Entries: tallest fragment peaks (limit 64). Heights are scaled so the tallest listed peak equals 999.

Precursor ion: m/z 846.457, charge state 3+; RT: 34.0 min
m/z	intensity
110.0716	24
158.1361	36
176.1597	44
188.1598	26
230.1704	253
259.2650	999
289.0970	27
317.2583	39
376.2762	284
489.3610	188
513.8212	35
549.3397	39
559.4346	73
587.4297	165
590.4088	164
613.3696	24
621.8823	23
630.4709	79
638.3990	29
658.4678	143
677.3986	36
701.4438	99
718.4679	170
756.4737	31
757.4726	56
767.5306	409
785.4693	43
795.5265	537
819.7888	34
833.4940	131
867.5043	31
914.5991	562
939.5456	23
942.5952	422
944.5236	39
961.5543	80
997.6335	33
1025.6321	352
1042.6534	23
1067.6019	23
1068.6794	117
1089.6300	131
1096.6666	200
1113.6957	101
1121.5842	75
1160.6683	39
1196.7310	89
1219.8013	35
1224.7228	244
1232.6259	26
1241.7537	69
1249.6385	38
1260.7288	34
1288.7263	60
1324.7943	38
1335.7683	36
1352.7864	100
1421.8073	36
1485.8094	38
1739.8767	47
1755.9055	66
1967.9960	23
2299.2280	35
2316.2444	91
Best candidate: (+229.16)-K(+229.16)AHFM(+15.99)AQQC(+57.02)QDQTLK(+229.16), firm
Mods: a TMT 6/10/11-plex tag on the N-terminus, a TMT 6/10/11-plex tag on K1, oxidation on M5, carbamidomethylation on C9 and a TMT 6/10/11-plex tag on K15
Calculated monoisotopic mass: 2536.3499 Da
Bond coverage: 14 of 14
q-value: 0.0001
Protein: Uncharacterized protein YuzM (yuzM, C0H3R1)
Location: 35-49
Order not fixed by the main ion series: none
Assignments:
914.5991  a4
795.5265  b3
942.5952  b4
767.5306  a3
1025.6321  b5-64
376.2762  y1
230.1704  cleaved tag
1224.7228  b7-64
1096.6666  b6-64
489.3610  y2
718.4679  y4
587.4297  b1
590.4088  y3
658.4678  b2
833.4940  y5
1089.6300  b5
1352.7864  b8-64
701.4438  y4-17
961.5543  y6
630.4709  a2
1121.5842  y7
559.4346  a1
1755.9055  b11-64
1288.7263  b7
1160.6683  b6
944.5236  y6-17
1249.6385  y8
1260.7288  a7
289.0970  QC(+57.02) internal
1232.6259  y8-17
110.0716  imm(H)

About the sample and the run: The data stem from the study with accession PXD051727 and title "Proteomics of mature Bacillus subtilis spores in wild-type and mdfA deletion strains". This one is from Bacillus subtilis PY79. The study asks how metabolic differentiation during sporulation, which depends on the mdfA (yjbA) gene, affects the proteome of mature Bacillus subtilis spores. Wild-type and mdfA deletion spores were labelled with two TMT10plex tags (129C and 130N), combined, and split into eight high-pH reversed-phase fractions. Sample details: strain: PY79; material: mature spores; extract: high pH reversed-phase peptide fraction; fraction: 6. Proteins were proteolysed with trypsin. The data come from Orbitrap Fusion.